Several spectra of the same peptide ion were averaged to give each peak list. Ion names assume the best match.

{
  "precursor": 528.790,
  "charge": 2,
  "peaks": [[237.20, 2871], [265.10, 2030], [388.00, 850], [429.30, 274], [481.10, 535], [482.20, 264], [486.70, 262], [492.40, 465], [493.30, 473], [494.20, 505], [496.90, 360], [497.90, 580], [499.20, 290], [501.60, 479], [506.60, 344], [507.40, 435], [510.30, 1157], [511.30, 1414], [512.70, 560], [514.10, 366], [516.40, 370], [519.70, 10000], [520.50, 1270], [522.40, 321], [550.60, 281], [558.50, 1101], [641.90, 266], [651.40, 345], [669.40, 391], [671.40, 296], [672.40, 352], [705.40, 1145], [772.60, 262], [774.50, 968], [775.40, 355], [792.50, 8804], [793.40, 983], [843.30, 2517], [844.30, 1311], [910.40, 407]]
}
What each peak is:
558.50: y5
705.40: y6 +F
792.50: y7 +S
265.10: b2 +TY
499.20: b4 +SF
669.40: b6 +GI
910.40: b8 +LQ
774.50: y7-H2O
481.10: b4-H2O
651.40: b6-H2O
237.20: a2
388.00: y7-H2O^2+ or y3
519.70: precursor-H2O^2+
793.40: y7 13C
Candidate sequences:
  TYSFGILQK, 99%
Chemical formula: C50H77N11O14
Theoretical neutral mass: 1055.5651 Da
Share of listed intensity explained: 66%
Backbone bonds with an ion: 5 of 8
Taxon: Schizosaccharomyces pombe

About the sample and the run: The sample is from Schizosaccharomyces pombe. Which fragmentation method? CID. MS2 resolution: low (0.5 m/z tolerance).